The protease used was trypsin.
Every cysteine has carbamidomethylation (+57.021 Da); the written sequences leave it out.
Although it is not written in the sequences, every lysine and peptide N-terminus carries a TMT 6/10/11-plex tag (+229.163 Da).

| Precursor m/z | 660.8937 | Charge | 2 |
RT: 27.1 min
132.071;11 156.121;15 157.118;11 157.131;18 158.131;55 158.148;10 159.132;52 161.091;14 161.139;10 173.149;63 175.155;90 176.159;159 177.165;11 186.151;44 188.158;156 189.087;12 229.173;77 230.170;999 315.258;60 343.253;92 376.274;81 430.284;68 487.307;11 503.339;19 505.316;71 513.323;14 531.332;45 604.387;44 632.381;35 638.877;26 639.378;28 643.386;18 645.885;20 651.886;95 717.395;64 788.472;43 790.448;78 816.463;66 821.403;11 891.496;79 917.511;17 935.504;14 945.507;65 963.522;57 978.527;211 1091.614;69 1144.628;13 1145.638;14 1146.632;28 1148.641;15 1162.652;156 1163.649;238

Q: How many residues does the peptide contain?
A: The peptide has 8 residues.

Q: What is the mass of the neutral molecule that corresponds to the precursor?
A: 1319.773 Da, calculated as (m/z − 1.00728) × 2.

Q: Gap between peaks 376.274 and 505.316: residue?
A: With a residue mass of 129.043, glutamate (E) matches the gap of 129.042.

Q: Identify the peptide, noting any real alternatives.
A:
  LSTEGVEK, very high

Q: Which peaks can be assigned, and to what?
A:
m/z 230.170: tag ion
m/z 315.258: a1
m/z 343.253: b1
m/z 376.274: y1
m/z 430.284: b2
m/z 487.307: y2-H2O
m/z 503.339: a3
m/z 505.316: y2
m/z 513.323: b3-H2O
m/z 531.332: b3
m/z 604.387: y3
m/z 651.886: prec-H2O++
m/z 717.395: b5
m/z 788.472: a6
m/z 790.448: y5
m/z 816.463: b6
m/z 891.496: y6
m/z 917.511: a7
m/z 945.507: b7
m/z 978.527: y7

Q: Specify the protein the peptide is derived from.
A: Malate dehydrogenase (HaLaN_00470, A0A699Y9B5, Haematococcus lacustris), residues 293 to 300; number of other genes with the same peptide: 1.